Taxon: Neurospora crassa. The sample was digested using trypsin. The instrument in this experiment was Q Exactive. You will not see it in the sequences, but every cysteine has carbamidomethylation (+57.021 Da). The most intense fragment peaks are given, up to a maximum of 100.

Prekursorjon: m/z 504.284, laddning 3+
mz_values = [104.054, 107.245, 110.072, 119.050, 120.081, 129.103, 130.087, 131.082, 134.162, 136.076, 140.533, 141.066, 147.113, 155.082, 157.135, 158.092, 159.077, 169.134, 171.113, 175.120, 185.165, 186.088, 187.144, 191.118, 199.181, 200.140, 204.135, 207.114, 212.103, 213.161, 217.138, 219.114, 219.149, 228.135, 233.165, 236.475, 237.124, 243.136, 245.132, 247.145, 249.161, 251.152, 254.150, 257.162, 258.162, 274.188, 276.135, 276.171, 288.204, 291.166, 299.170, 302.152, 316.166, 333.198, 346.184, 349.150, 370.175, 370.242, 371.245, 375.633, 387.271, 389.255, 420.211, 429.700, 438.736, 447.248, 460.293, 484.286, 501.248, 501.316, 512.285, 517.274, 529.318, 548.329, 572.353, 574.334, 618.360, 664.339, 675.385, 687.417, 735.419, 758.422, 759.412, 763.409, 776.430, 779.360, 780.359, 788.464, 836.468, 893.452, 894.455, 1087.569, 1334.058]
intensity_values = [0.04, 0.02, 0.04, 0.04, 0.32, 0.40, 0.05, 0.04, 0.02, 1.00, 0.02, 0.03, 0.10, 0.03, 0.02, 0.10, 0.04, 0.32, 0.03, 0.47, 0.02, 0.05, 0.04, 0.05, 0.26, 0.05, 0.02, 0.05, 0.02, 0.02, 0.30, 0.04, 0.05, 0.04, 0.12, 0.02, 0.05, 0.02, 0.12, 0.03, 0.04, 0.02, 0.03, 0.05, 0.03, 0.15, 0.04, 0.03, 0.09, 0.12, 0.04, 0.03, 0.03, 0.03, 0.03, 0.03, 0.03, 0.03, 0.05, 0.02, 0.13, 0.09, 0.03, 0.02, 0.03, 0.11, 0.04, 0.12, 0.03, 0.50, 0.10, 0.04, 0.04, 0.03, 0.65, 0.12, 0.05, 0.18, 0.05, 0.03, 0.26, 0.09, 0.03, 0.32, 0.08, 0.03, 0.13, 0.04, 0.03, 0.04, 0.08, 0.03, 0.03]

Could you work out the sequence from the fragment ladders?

Precursor at m/z 504.284 and 3+, hence neutral mass 1509.830 Da.

Beginning at water plus a proton (19.018), read the y ions from the C-terminus:
y1 175.120: +156.102 = R
y2 274.188: +99.068 = V
y3 387.271: +113.083 = L/I
y4 501.316: +114.045 = N
y5 572.353: +71.037 = A
y6 735.419: +163.066 = Y
y7 836.468: +101.049 = T
MH+ - last y ion: 674.37 = residues not identified by this step

Beginning at a proton (1.007), read the b ions from the N-terminus:
b2 276.171: +275.164 = a gap that could be F + K
b3 389.255: +113.084 = L/I
b4 460.293: +71.038 = A
b6 618.360: +158.067 = a gap that could be A + S, or G + T
b7 675.385: +57.025 = G
b8 776.430: +101.045 = T

These steps get as far as [275.164]LA[158.067]GTYANLVR, leaving the gaps open. Each L may be isoleucine.

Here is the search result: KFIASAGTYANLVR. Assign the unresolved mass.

KF weighs 275.163, for the gap of 275.164.
SA weighs 158.069, for the gap of 158.067.
Total: 1509.830 Da calculated, 1509.830 Da from the precursor.

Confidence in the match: near certain
Fragment assignments: 120.08 -> immonium F, 131.08 -> internal-AS-CO, 136.08 -> immonium Y, 141.07 -> internal-AS-H2O, 158.09 -> y1-NH3, 159.08 -> internal-AS, 175.12 -> y1, 185.17 -> internal-LV-CO, 186.09 -> internal-AN, 200.14 -> internal-NL-CO, 213.16 -> internal-LV, 228.14 -> internal-NL, 257.16 -> y2-NH3, 258.16 -> b2-H2O, 274.19 -> y2, 276.17 -> b2, 299.17 -> internal-ANL, 349.15 -> internal-YAN, 370.24 -> y3-NH3, 371.25 -> b3-H2O, 387.27 -> y3, 389.26 -> b3, 438.74 -> y8-NH3²⁺, 447.25 -> y8²⁺, 460.29 -> b4, 484.29 -> y4-NH3, 501.32 -> y4, 517.27 -> y10-H2O²⁺, 529.32 -> b5-H2O, 572.35 -> y5, 618.36 -> b6, 675.39 -> b7, 735.42 -> y6, 758.42 -> b8-H2O, 759.41 -> b8-NH3, 776.43 -> b8, 836.47 -> y7